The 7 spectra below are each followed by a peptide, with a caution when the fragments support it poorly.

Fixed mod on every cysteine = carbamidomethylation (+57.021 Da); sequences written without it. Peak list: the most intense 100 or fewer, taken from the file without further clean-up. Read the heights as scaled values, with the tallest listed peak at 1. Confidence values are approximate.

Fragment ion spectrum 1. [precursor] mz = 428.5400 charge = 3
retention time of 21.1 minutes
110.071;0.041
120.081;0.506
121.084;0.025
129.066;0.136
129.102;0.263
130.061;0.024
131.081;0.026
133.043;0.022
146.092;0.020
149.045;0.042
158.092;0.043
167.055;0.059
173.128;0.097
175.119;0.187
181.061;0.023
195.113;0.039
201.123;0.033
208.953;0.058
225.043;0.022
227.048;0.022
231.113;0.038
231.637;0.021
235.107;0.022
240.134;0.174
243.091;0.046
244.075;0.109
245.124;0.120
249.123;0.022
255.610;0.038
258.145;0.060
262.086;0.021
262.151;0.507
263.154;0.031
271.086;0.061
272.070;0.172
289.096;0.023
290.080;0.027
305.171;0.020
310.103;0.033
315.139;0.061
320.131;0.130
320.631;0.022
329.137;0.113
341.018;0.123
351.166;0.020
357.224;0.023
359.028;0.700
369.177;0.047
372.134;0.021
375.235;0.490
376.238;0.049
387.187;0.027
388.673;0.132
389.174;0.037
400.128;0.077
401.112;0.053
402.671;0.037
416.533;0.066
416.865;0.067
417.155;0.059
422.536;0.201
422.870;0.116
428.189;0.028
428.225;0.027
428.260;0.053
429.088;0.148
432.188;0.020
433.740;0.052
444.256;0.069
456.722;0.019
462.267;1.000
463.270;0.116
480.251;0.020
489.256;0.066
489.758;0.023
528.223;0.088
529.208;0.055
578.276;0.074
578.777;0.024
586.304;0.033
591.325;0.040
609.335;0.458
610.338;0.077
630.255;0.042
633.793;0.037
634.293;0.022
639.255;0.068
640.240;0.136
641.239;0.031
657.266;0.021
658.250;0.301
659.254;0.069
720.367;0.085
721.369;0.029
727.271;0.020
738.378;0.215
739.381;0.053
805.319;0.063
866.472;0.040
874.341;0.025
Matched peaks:
- 175.119: y1
- 262.151: y2
- 375.235: y3
- 462.267: y4
- 231.637: y4(2+)
- 609.335: y5
- 305.171: y5(2+)
- 738.378: y6
- 866.472: y7
- 433.740: y7(2+)
- 578.276: y9(2+)
- 289.096: b2
- 158.092: y1-17
- 245.124: y2-17
- 357.224: y3-18
- 444.256: y4-18
- 591.325: y5-18
- 720.367: y6-18
- 489.256: y8-18(2+)
- 271.086: b2-18
- 272.070: b2-17
- 400.128: b3-18
- 401.112: b3-17
- 528.223: b4-18
- 529.208: b4-17
- 657.266: b5-18
- 658.250: b5-17
- 329.137: b5-18(2+)
- 805.319: b6-17
- 402.671: b6-18(2+)
- 422.536: prec-18(3+)
- 173.128: internal SI-28
- 201.123: internal SI
- 235.107: internal FS
- 240.134: internal EK-18
- 258.145: internal EK
- 262.086: internal CE-28
- 290.080: internal CE
- 369.177: internal EKE-18
- 387.187: internal EKE
- 120.081: imm. F
- 133.043: imm. C(cam)
- 121.084: imm. F 13C
- 263.154: y2 13C
- 376.238: y3 13C
- 422.870: prec-18(3+) 13C
- 463.270: y4 13C
- 489.758: y8-18(2+) 13C
- 578.777: y9(2+) 13C
- 610.338: y5 13C
- 659.254: b5-17 13C
- 721.369: y6-18 13C
- 739.381: y6 13C
Best hit: QCEKEFSISR 0.99

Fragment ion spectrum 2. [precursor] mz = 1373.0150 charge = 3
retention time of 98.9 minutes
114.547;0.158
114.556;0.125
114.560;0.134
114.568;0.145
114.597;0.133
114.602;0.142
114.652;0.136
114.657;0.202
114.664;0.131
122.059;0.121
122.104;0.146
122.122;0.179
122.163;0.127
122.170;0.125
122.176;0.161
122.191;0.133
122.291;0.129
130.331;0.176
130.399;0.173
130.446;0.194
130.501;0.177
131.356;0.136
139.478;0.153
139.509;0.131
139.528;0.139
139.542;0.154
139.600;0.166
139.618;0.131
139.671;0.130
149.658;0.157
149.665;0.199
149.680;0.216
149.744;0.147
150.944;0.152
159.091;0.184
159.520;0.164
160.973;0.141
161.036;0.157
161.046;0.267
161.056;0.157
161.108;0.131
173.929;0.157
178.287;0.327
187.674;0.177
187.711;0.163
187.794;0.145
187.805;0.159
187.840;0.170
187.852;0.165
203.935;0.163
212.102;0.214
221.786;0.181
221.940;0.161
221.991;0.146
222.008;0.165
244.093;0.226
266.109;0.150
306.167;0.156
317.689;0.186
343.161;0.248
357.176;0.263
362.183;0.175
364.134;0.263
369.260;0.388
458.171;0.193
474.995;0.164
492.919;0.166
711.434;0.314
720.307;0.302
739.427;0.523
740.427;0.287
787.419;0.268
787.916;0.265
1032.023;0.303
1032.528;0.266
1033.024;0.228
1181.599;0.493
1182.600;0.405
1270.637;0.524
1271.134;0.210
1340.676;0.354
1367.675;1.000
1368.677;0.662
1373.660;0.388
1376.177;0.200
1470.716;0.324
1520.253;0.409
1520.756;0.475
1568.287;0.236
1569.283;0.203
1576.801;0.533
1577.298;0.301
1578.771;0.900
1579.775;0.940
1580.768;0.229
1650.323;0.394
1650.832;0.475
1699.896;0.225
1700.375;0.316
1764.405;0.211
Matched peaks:
- 364.134: y3
- 720.307: y6
- 369.260: b3
- 739.427: b6
- 1181.599: b10
- 1367.675: b11
- 1578.771: b13
- 711.434: a6
- 343.161: internal VQD
- 357.176: internal QDL
- 159.091: imm. W
- 740.427: b6 13C
- 1182.600: b10 13C
- 1368.677: b11 13C
- 1579.775: b13 13C
- 1580.768: b13 13C2
Best hit: RVLPCIPSEEWPNPPTLQEAGLSHTEVLFVQDLTDE 0.60; anything else 0.40

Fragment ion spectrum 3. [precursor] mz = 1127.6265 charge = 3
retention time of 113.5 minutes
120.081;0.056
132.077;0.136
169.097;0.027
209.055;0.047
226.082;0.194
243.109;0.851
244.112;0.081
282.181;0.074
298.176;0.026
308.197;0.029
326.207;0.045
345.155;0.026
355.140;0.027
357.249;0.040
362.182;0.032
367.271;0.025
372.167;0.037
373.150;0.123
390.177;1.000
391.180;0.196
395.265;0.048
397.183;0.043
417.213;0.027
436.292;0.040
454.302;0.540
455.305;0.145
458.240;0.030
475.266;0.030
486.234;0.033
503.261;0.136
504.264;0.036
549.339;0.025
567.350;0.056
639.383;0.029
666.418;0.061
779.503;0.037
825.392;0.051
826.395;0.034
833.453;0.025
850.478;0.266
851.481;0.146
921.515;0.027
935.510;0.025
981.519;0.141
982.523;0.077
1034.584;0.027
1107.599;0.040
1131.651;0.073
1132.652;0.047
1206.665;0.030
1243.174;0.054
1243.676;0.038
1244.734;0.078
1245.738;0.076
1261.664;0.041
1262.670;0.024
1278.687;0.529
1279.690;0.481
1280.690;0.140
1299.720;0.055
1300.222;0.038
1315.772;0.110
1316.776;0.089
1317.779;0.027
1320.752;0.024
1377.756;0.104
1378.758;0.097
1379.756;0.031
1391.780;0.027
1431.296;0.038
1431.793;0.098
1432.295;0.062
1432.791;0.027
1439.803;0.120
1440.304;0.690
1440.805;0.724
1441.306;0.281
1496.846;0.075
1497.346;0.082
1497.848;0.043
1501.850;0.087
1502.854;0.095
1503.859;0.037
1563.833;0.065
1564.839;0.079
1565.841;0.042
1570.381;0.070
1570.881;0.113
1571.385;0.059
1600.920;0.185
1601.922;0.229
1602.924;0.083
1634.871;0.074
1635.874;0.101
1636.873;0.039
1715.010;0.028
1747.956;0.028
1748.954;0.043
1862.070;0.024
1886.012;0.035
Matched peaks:
- 357.249: y3
- 454.302: y4
- 639.383: y6
- 850.478: y8
- 981.519: y9
- 1278.687: y12
- 1377.756: y13
- 1563.833: y14
- 1634.871: y15
- 1747.956: y16
- 1439.803: y27(2+)
- 243.109: b2
- 390.177: b3
- 503.261: b4
- 1496.846: b14
- 436.292: y4-18
- 833.453: y8-17
- 1261.664: y12-17
- 1431.296: y27-17(2+)
- 226.082: b2-17
- 372.167: b3-18
- 373.150: b3-17
- 486.234: b4-17
- 362.182: a3
- 475.266: a4
- 169.097: internal PA
- 282.181: internal LPA
- 298.176: internal VPT
- 308.197: internal PPI
- 395.265: internal LPAL
- 397.183: internal PNGQ
- 567.350: internal PALITA
- 120.081: imm. F
- 244.112: b2 13C
- 391.180: b3 13C
- 455.305: y4 13C
- 504.264: b4 13C
- 851.481: y8 13C
- 982.523: y9 13C
- 1262.670: y12-17 13C
- 1279.690: y12 13C
- 1280.690: y12 13C2
- 1378.758: y13 13C
- 1379.756: y13 13C2
- 1431.793: y27-17(2+) 13C
- 1432.295: y27-17(2+) 13C2
- 1432.791: y27-17(2+) 13C3
- 1497.848: b14 13C
- 1564.839: y14 13C
- 1565.841: y14 13C2
- 1635.874: y15 13C
- 1636.873: y15 13C2
- 1748.954: y16 13C
Best hit: NQFLPALITAVLTNHLAWVPTVMPNGQPPIK 0.99

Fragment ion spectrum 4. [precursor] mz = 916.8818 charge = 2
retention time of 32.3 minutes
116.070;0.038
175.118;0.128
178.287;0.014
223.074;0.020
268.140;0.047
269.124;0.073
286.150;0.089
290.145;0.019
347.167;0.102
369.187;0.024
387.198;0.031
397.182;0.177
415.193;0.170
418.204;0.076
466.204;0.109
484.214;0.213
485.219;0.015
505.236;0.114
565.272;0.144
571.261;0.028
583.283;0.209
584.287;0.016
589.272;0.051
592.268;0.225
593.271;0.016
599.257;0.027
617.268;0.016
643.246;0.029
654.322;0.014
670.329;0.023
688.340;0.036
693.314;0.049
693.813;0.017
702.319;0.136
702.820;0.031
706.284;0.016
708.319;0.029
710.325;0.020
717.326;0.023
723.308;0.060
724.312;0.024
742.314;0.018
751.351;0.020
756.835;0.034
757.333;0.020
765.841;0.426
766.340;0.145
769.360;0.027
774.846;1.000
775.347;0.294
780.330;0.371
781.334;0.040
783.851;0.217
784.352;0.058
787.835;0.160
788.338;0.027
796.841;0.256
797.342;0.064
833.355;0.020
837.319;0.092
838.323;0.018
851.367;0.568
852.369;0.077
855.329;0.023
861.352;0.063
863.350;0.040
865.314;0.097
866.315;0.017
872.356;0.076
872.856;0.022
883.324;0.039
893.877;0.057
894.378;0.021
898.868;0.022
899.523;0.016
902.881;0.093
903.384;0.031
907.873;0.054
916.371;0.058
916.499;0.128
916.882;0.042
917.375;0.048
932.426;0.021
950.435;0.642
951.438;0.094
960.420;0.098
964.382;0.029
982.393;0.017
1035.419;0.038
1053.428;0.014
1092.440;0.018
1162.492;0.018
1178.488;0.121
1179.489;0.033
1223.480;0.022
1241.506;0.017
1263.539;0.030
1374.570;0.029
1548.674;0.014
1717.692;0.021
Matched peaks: -
Best hit: no confident match

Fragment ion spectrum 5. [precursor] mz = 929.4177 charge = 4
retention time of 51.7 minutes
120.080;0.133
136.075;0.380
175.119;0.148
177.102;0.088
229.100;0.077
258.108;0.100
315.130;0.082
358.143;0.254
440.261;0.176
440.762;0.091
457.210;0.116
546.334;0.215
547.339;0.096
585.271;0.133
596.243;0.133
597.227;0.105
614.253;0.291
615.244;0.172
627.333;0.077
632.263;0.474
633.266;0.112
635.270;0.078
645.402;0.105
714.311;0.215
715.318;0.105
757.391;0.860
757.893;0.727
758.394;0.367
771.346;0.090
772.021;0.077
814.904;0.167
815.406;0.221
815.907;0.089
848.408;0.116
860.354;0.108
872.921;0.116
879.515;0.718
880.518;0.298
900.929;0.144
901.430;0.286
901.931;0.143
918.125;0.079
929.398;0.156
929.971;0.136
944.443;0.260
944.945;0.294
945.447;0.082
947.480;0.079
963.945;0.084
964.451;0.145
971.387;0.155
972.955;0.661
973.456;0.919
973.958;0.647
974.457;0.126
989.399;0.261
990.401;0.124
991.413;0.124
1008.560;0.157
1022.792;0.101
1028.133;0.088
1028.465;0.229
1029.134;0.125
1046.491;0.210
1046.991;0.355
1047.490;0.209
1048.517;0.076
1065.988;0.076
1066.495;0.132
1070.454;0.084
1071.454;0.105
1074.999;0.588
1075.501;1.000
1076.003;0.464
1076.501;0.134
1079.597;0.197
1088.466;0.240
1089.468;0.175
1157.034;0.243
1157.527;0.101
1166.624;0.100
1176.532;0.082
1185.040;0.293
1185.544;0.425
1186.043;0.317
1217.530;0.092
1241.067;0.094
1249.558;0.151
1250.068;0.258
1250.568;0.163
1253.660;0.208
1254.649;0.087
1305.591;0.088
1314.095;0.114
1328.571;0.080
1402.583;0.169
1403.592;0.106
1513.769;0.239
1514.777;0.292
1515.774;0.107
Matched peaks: -
Best hit: unidentified

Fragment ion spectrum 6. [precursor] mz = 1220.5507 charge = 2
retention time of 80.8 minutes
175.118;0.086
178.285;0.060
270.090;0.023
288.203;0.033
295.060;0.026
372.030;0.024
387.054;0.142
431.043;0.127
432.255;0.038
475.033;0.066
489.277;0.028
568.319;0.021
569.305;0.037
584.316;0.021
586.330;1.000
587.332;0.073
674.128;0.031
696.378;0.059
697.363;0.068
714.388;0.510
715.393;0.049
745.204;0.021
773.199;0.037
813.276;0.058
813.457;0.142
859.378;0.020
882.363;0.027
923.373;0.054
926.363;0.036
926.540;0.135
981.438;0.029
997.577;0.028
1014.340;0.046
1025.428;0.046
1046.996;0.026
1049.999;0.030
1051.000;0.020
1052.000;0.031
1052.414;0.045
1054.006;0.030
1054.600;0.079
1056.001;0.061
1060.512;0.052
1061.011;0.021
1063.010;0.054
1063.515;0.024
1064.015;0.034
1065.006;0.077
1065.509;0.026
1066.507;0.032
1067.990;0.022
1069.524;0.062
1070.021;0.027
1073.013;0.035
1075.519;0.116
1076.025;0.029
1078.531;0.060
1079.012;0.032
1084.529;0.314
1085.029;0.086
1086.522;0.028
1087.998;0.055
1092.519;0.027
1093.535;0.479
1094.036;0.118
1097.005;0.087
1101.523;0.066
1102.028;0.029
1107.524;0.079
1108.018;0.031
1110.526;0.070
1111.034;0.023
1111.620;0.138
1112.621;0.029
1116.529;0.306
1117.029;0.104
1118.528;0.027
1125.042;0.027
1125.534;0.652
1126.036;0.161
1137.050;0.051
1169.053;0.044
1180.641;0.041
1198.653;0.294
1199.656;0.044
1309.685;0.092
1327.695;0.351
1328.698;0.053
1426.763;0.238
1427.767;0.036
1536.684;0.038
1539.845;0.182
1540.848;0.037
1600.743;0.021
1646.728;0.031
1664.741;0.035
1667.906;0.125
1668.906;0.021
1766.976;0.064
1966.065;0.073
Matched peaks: -
Best hit: unassigned

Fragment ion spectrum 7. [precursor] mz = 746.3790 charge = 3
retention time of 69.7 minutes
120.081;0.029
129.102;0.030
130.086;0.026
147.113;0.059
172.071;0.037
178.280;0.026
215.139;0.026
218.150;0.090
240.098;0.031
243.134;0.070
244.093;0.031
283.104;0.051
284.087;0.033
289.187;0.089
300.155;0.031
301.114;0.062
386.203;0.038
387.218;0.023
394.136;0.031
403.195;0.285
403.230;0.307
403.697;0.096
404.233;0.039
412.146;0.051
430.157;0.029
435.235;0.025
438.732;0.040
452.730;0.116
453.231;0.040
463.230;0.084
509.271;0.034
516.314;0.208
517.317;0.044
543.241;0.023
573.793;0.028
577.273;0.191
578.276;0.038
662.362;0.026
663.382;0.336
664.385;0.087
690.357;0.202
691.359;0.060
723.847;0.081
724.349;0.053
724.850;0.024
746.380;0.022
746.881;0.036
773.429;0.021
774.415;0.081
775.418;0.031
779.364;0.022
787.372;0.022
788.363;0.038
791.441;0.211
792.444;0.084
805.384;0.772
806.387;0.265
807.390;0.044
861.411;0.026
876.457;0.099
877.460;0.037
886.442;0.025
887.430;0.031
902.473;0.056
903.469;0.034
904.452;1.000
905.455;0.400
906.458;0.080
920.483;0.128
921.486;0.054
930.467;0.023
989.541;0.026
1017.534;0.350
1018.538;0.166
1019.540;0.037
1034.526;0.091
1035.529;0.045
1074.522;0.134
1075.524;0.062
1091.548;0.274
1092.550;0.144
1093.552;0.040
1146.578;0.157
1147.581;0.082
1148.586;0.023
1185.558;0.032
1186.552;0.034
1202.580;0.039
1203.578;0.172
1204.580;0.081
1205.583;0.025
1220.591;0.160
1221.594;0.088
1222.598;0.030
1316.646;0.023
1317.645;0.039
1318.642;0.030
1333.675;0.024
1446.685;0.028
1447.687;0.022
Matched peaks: -
Best hit: none found

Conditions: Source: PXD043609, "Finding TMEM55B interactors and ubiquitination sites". Sampled organism(s): Homo sapiens. Recorded for this sample: strain: U2OS; material: cells; genotype: overexpression of TMEM55B-GFP; extract: GFP immunoprecipitation, gel bands. Digestion of the proteins employed trypsin. MS/MS on Orbitrap Fusion Lumos, fragmentation by HCD.